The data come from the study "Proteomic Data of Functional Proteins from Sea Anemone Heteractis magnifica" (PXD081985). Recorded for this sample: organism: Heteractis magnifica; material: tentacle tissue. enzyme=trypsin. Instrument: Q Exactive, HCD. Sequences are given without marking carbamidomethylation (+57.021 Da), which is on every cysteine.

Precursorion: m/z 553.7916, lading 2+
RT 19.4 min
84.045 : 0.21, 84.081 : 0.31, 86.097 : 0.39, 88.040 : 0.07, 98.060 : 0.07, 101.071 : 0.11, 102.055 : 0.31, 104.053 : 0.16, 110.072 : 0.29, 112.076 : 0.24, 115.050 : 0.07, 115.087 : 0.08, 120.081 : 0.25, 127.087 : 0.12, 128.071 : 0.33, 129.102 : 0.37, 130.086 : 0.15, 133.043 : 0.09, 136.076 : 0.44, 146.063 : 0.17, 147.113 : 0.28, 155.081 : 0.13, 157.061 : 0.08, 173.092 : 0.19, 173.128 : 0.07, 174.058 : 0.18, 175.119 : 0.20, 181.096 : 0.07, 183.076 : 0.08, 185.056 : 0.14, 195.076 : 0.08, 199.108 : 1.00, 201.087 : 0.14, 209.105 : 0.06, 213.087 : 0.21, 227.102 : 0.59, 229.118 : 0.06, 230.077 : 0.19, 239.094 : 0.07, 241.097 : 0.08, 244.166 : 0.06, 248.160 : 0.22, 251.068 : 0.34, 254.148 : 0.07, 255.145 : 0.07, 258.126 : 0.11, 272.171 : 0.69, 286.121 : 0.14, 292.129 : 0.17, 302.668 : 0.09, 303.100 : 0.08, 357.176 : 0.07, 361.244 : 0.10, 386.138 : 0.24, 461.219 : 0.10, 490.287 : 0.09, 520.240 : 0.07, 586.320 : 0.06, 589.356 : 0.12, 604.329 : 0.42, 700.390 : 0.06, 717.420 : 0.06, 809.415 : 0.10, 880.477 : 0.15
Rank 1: (+26.02)-AEYQVEITK
Reliability: 0.80
Alternative assignments: something unlisted, 0.20
Observed mass: 1105.569 Da
What each peak is: [(147.113, "y1"), (248.160, "y2"), (361.244, "y3"), (490.287, "y4"), (589.356, "y5"), (717.420, "y6"), (880.477, "y7"), (98.060, "b1"), (227.102, "b2"), (129.102, "y1-H2O"), (130.086, "y1-NH3"), (700.390, "y6-NH3"), (199.108, "a2"), (357.176, "int(QVE)"), (520.240, "int(EYQV)"), (84.045, "imm(E-H2O)"), (84.081, "imm(K-NH3)"), (86.097, "imm(L/I)"), (101.071, "imm(Q)"), (102.055, "imm(E)"), (136.076, "imm(Y)")]